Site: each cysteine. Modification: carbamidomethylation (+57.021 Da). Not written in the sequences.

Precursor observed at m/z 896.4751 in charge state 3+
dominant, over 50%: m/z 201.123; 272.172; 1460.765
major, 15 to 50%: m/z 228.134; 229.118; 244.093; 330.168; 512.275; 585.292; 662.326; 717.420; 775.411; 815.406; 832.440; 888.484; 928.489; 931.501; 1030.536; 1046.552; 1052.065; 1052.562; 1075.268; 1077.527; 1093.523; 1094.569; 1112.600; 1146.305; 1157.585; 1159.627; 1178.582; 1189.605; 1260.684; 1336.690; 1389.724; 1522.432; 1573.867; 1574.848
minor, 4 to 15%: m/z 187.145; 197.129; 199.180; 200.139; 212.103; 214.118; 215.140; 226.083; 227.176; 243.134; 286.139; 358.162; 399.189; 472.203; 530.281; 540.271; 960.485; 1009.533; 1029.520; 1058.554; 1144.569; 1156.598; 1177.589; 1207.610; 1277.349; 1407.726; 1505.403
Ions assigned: [(717.420, "y6+"), (832.440, "y7+"), (1046.552, "y9+"), (1159.627, "y10+"), (1260.684, "y11+"), (1389.724, "y12+"), (1460.765, "y13+"), (1573.867, "y14+"), (1052.065, "y19++"), (229.118, "b2+"), (358.162, "b3+"), (472.203, "b4+"), (585.292, "b5+"), (1029.520, "y9-NH3+"), (201.123, "a2+"), (330.168, "a3+"), (1052.562, "y19++ isotope")]
Match: DLENLSLSELIAETIDVDNSQIKK
Estimated confidence: confident
Runners-up: -
Mods: none
Formula: C115H195N29O44
Error: +4.5 ppm
Share of listed intensity explained: 38%
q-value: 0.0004
Protein's organism: Homo sapiens
Neutral mass: 2686.403 Da

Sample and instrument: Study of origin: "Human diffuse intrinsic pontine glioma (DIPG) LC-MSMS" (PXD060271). Biological source: Homo sapiens. Recorded for this sample: material: cells; extract: anti-Flag immunoprecipitation. Peptides were generated by digestion with trypsin. Which instrument and fragmentation? Q Exactive HF and HCD.